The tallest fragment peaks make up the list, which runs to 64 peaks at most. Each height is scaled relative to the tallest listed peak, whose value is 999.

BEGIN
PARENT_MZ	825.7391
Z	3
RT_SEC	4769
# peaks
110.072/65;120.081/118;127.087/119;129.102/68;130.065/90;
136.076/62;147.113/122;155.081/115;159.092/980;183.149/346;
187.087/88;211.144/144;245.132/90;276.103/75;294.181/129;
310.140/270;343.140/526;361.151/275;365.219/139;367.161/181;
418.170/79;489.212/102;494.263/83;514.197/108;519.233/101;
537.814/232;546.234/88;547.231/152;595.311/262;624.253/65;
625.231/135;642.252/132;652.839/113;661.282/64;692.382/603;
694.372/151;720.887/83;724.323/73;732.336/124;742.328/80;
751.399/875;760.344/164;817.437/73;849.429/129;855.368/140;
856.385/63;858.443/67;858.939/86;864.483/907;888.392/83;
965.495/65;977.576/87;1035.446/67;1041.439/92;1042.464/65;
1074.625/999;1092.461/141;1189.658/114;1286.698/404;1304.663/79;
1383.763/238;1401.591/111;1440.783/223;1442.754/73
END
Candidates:
1. SSWWGGVQM[Oxidation]GPPDPILGVTEAFK	99%
Mods: oxidation on M9
Chemical formula: C114H167N27O33S
Theoretical neutral mass: 2474.1940 Da
Precursor mass error: +0.6 ppm
Bond coverage: 19 of 22
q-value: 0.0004
Termini: one end was not made by the enzyme
Ions assigned:
- imm F, 120.08
- internal-GP-CO, 127.09
- y1-H2O, 129.10
- y1, 147.11
- internal-GP, 155.08
- imm W, 159.09
- internal-PI-CO, 183.15
- internal-PI, 211.14
- internal-QM[Oxidation], 276.10
- y2, 294.18
- internal-PPD, 310.14
- b3-H2O, 343.14
- b3, 361.15
- y3, 365.22
- internal-GPPD, 367.16
- y4, 494.26
- a4, 519.23
- y10++, 537.81
- b4, 547.23
- y5, 595.31
- b6, 661.28
- y13++, 692.38
- y6, 694.37
- y14++, 720.89
- b7-H2O, 742.33
- y7, 751.40
- b7, 760.34
- y16-H2O++, 849.43
- y16++, 858.44
- y16++ isotope, 858.94
- y8, 864.48
- b8, 888.39
- y9, 977.58
- b9, 1035.45
- y10, 1074.63
- b10, 1092.46
- y11, 1189.66
- y12, 1286.70
- y13, 1383.76
- b13, 1401.59
- y14, 1440.78

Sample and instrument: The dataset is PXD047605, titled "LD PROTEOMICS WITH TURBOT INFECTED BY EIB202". Sample species: Scophthalmus maximus. Sample conditions: material: liver lipid droplets; time: 48 hours post-injection; treatment: PBS injection (control). Proteolytic enzyme: trypsin. MS instrument: Q Exactive HF | fragmentation: HCD.